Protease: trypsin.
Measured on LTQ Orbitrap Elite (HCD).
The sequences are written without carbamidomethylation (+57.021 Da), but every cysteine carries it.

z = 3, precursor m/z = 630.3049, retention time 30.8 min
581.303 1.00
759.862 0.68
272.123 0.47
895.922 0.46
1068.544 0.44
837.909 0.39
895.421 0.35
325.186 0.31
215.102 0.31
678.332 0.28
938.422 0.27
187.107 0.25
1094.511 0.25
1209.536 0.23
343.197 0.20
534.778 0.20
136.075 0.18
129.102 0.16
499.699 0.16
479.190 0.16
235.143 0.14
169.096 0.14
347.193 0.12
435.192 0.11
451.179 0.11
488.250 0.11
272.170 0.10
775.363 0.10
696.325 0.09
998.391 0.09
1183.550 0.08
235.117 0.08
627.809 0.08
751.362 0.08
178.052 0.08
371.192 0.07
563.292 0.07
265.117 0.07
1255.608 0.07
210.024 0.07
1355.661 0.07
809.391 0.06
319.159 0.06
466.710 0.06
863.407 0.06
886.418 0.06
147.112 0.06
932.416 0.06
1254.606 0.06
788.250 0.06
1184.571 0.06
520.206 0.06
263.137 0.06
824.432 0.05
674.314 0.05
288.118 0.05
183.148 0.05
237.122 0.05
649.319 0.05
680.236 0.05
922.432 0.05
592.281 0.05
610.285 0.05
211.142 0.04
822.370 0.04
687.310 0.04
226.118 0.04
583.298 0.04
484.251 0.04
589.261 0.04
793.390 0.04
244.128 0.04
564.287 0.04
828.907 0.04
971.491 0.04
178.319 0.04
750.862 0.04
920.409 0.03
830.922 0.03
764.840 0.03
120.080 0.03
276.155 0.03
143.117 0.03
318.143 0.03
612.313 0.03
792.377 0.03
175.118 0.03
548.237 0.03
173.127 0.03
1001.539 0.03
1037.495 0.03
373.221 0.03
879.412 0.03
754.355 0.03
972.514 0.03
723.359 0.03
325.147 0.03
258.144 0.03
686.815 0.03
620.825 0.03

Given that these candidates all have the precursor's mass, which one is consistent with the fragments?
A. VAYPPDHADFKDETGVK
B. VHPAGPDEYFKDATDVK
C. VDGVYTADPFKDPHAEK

Candidate C: VDGVYTADPFKDPHAEK. b and y ions matched: 3 for A, 4 for B and 21 for C.

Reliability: very strong
Peak labels:
ion	m/z
imm F	120.080
y1-H2O	129.102
imm Y	136.075
y1	147.112
a2	187.107
b2	215.102
int(PH)	235.117
int(VY-CO)	235.143
int(YT-CO)	237.122
a3	244.128
y2-H2O	258.144
int(VY)	263.137
int(YT)	265.117
b3	272.123
y2	276.155
int(TAD)	288.118
a4	343.197
y3	347.193
b4	371.192
int(PFK)	373.221
int(YTAD)	451.179
y4	484.251
int(DPFK)	488.250
y9^2	534.778
y5-H2O	563.292
y5	581.303
y11^2	627.809
y12^2	678.332
y6	696.325
y13-H2O^2	750.862
y13^2	759.862
y14^2	809.391
y7	824.432
y15-H2O^2	828.907
y15^2	837.909
y16-H2O^2	886.418
y16^2	895.421
y16^2+i	895.922
y8	971.491
y9	1068.544
y11	1254.606
y11+i	1255.608
y12	1355.661